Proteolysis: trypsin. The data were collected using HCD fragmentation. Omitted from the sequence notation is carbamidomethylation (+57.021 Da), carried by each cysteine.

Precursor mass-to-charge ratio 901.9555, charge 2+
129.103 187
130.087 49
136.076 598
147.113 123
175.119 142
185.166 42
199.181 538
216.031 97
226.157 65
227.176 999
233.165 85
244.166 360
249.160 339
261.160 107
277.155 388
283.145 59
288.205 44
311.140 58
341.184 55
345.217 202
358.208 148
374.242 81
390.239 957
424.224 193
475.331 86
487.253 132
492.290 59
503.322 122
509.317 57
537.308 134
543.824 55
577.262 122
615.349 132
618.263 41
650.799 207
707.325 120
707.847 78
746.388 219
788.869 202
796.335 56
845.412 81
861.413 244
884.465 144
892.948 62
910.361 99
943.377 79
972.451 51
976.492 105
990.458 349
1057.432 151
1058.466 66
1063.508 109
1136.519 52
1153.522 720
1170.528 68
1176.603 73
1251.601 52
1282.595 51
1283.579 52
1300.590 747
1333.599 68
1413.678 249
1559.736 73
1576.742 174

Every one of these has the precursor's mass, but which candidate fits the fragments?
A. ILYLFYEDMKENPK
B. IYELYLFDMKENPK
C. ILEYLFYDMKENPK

A, that is, ILYLFYEDMKENPK. Count the b and y ions that match: 20 for A, 10 for B and 12 for C.

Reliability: near certain
Identified fragments: 129.103 (y1-18), 130.087 (y1-17), 136.076 (immonium Y), 147.113 (y1), 199.181 (a2), 226.157 (y2-18), 227.176 (b2), 233.165 (int. LF-28), 244.166 (y2), 249.160 (int. LY-28), 261.160 (int. LF), 277.155 (int. LY), 283.145 (int. FY-28), 311.140 (int. FY), 341.184 (y3-17), 358.208 (y3), 390.239 (b3), 424.224 (int. YLF), 475.331 (a4), 487.253 (y4), 503.322 (b4), 537.308 (int. LYLF), 577.262 (y9^2), 615.349 (y5), 650.799 (y10^2), 746.388 (y6), 788.869 (y12^2), 845.412 (y13^2), 861.413 (y7), 892.948 (prec-18^2), 972.451 (y8-18), 990.458 (y8), 1153.522 (y9), 1300.590 (y10), 1413.678 (y11), 1559.736 (b12), 1576.742 (y12)